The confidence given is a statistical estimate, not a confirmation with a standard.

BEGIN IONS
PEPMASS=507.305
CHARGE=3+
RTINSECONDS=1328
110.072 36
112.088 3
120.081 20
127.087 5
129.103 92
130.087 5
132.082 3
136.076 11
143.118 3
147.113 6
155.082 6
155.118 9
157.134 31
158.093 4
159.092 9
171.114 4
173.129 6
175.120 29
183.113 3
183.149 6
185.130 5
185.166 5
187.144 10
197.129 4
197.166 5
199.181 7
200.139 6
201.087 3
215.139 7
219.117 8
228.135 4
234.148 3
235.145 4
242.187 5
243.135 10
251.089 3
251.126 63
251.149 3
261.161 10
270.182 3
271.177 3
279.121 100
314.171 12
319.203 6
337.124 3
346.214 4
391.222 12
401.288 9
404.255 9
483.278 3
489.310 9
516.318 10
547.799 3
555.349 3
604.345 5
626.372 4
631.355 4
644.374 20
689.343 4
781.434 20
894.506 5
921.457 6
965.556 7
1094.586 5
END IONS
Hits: {"ALKLEAIHQDLLR": "99%"}
Formula: C68H118N20O19
Monoisotopic mass: 1518.8882 Da
Share of listed intensity explained: 32%
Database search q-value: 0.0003
Source protein: RCK C-terminal domain-containing protein (NITMOv2_2059, A0A0K2GBZ5)
Location: 110-122
Order not shown by the fragments: A1-L2
Matched peaks:
175.120  y1
401.288  y3
516.318  y4
644.374  y5
781.434  y6
391.222  y6++
894.506  y7
965.556  y8
483.278  y8++
1094.586  y9
547.799  y9++
604.345  y10++
185.130  b2
555.349  b5
158.093  y1-NH3
271.177  y2-NH3
626.372  y5-H2O
314.171  y5-NH3++
157.134  a2
110.072  Imm-H
112.088  Imm-R-NH3

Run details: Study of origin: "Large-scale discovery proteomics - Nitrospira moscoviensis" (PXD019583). This one is from Nitrospira moscoviensis. Conditions of this sample: strain: M-1; genome: NZ_CP011801.1; material: cells; medium: NOB mineral salts medium with nitrite; setting: membrane bioreactor, steady state; extract: membrane protein fraction (DDM solubilised). Digestion: trypsin. The mass spectrometer was Q Exactive.